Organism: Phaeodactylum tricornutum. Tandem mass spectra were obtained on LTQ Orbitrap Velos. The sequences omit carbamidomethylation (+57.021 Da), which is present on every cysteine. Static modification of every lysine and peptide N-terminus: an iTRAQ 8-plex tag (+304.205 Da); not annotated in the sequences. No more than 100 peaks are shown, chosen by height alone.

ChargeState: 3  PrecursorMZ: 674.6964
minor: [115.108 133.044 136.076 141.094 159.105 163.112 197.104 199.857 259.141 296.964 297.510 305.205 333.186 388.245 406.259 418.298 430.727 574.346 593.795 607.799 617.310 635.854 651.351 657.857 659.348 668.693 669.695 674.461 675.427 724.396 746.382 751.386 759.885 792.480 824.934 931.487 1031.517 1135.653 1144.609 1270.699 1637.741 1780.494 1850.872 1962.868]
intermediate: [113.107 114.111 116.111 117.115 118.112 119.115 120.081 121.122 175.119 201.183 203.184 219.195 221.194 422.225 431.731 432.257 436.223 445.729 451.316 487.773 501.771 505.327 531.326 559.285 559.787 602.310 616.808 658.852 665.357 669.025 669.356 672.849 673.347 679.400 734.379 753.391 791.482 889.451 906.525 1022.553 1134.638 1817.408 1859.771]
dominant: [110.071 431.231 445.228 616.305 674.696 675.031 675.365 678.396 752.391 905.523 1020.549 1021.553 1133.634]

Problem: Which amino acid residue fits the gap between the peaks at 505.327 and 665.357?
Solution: The peaks are 160.030 apart, matching cysteine (C) with carbamidomethylation with residue mass 160.031.

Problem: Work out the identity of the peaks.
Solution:
175.119: y1 +R
432.257: y4 +GVT
531.326: y5 +V
678.396: y6 +F
791.482: y7 +L
905.523: y8 +N
1020.549: y9 +D
1133.634: y10 +I
1270.699: y11 +H
635.854: y11^2+
406.259: b1 +T
505.327: b2 +V
665.357: b3 +C
752.391: b4 +S
889.451: b5 +H
445.228: b5^2+
501.771: b6^2+ +I
559.285: b7^2+ +D
616.305: b8^2+ +N
672.849: b9^2+ +L
746.382: b10^2+ +F
259.141: y2-NH3
734.379: b4-H2O
436.223: b5-H2O^2+
607.799: b8-NH3^2+
724.396: a4
668.693: parent-H2O^3+
669.025: parent-NH3^3+
674.696: parent^3+
110.071: imm. H
133.044: imm. C(cam)
113.107: reporter ion
114.111: reporter ion
115.108: reporter ion
116.111: reporter ion
117.115: reporter ion
118.112: reporter ion
119.115: reporter ion
121.122: reporter ion
445.729: b5^2+ isotope
559.787: b7^2+ isotope
616.808: b8^2+ isotope
617.310: b8^2+ 2nd isotope
669.356: parent-NH3^3+ isotope
669.695: parent-NH3^3+ 2nd isotope
673.347: b9^2+ isotope
675.031: parent^3+ isotope
675.365: parent^3+ 2nd isotope
679.400: y6 isotope
753.391: b4 isotope
792.480: y7 isotope
906.525: y8 isotope
1021.553: y9 isotope
1022.553: y9 2nd isotope
1134.638: y10 isotope
1135.653: y10 2nd isotope

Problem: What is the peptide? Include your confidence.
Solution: TVCSHIDNLFVGVTR
Est. probability: 0.99

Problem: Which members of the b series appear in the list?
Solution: b1, b2, b3, b4, b5, b6, b7, b8, b9 and b10.

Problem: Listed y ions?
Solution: y1, y4, y5, y6, y7, y8, y9, y10 and y11.

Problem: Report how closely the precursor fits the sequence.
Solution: Error in ppm: +0.1 (calculated m/z 674.6963).

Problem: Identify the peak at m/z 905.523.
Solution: The identity of the m/z 905.523 peak is y8: the last 8 residues (NLFVGVTR), charge 1+.